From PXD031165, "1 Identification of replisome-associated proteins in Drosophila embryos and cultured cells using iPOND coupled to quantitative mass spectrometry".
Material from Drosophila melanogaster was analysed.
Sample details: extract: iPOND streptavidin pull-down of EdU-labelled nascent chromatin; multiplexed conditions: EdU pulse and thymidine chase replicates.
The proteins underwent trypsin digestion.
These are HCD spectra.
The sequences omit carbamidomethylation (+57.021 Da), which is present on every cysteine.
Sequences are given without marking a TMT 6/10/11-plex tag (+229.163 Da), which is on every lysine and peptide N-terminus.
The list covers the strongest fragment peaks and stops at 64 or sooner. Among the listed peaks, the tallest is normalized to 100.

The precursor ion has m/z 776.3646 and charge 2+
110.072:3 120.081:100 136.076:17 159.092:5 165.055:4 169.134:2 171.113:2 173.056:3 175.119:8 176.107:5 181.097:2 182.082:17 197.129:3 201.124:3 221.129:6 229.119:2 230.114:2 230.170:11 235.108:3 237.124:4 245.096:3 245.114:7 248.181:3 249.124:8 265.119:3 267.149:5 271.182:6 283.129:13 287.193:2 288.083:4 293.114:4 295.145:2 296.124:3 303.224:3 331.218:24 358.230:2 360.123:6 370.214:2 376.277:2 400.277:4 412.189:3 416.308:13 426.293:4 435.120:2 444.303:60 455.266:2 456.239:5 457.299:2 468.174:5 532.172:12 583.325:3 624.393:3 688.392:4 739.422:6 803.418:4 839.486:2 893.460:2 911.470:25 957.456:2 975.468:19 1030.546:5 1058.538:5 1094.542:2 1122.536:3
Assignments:
  182.08 y1+ +Y
  283.13 y2+ +T
  331.22 b1+ +T
  444.30 b2+ +I
  688.39 b4+ +PM(ox)
  803.42 b5+ +D
  975.47 b7+ +GD
  1122.54 b8+ +F
  265.12 y2-H2O+
  412.19 y3-H2O+
  426.29 b2-H2O+
  624.39 b4-CH4SO+
  739.42 b5-CH4SO+
  911.47 b7-CH4SO+
  957.46 b7-H2O+
  1058.54 b8-CH4SO+
  303.22 a1+
  416.31 a2+
  1094.54 a8+
  173.06 internal DG
  221.13 internal FT-CO
  245.10 internal PM(ox)
  249.12 internal FT
  267.15 internal FF-CO
  288.08 internal DGD
  295.15 internal FF
  360.12 internal PM(ox)D
  435.12 internal M(ox)DGD
  532.17 internal PM(ox)DGD
  120.08 F immonium
  136.08 Y immonium
  230.17 intact tag
Suggested sequence: TIPM(ox)DGDFFTY
Match confidence: strong
Modified residues: oxidation on M4 | Molecular formula: C69[13C]4H103N12[15N]O22S | Mass error: -1.2 ppm | Bonds covered: 8 of 10 | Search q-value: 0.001 | Observed mass: 1550.715 Da | Specificity: one end was not made by the enzyme